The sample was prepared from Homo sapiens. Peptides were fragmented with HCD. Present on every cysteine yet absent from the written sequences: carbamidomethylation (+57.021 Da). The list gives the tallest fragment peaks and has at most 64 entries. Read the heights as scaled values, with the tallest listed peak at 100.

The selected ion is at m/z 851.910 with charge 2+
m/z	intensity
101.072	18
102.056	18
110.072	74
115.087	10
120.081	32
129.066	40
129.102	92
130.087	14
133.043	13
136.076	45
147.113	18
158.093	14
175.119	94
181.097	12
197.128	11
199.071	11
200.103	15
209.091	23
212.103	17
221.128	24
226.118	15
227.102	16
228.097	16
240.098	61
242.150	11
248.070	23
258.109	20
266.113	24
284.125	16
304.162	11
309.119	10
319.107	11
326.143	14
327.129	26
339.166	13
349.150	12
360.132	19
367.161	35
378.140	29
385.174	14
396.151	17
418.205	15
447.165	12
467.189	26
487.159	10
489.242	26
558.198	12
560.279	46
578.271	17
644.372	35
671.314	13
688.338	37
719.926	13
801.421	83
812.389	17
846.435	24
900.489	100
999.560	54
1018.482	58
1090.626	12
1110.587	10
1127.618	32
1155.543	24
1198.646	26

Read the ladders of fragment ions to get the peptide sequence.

Neutral precursor mass: 1701.805 Da, from m/z 851.910 at charge 2+.

With water plus a proton (19.018) as the starting point, the y ladder from the C-terminus reads:
y1 175.119: +156.101 = R
y2 304.162: +129.043 = E
y3 418.205: +114.043 = N
y4 489.242: +71.037 = A
y5 560.279: +71.037 = A
y6 688.338: +128.059 = Q
y7 801.421: +113.083 = L/I
y8 900.489: +99.068 = V
y9 999.560: +99.071 = V
y10 1127.618: +128.058 = Q
y11 1198.646: +71.028 = A
Gap between the last y ion and the whole peptide (MH+): 504.17 = an unread stretch

Result: [504.17 Da]AQVVLQAANER, incomplete where a mass is shown. I and L are not distinguished.

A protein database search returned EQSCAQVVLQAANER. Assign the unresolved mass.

504.17 Da is EQSC[Carbamidomethyl], whose residues add up to 504.164.
Whole peptide: calculated 1701.810 Da, measured 1701.805.

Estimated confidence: 99%
Peak assignments: 175.12 (y(1)+ +R); 304.16 (y(2)+ +E); 418.21 (y(3)+ +N); 489.24 (y(4)+ +A); 560.28 (y(5)+ +A); 688.34 (y(6)+ +Q); 801.42 (y(7)+ +L); 900.49 (y(8)+ +V); 999.56 (y(9)+ +V); 1127.62 (y(10)+ +Q); 1198.65 (y(11)+ +A); 258.11 (b(2)+ +EQ); 158.09 (y(1)-NH3+); 671.31 (y(6)-NH3+); 1110.59 (y(10)-NH3+); 240.10 (b(2)-H2O+); 327.13 (b(3)-H2O+); 487.16 (b(4)-H2O+); 558.20 (b(5)-H2O+); 102.06 (a(1)+); 200.10 (AQ internal); 242.15 (LQ internal); 248.07 (SC internal); 319.11 (SCA internal); 360.13 (CAQ internal); 447.17 (QSCA internal); 101.07 (immonium Q); 133.04 (immonium C(cam))